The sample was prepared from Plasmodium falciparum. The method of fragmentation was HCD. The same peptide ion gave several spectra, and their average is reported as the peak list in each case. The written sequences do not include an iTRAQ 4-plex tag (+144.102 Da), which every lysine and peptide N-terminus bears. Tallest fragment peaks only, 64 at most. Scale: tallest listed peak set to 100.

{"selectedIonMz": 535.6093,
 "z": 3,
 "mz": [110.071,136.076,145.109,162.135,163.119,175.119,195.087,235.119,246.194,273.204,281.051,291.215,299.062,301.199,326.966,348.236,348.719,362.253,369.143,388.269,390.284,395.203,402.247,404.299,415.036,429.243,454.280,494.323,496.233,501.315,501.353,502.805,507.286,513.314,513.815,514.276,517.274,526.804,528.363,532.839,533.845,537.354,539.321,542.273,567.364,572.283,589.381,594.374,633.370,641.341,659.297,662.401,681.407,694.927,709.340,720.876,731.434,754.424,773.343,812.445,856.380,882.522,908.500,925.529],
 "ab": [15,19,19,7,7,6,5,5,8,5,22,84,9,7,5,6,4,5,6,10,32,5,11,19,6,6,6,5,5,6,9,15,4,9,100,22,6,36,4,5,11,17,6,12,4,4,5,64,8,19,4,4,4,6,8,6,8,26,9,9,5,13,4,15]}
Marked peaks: y1 291.215, y2 390.284, y3 537.354, y4 594.374, y5 731.434, b3 496.233, b4 659.297, b5 773.343, y1-H2O 273.204, b5-CH4SO 709.340, b6-H2O 856.380, prec-CH4SO(3+) 514.276, Imm-H 110.071, Imm-Y 136.076, whole tag 145.109
Proposed peptide: GM[+15.9949]FYNTHGFVK
Estimated confidence: high
Theoretical neutral mass: 1603.8061 Da | Stretches of unproven order: G1-F3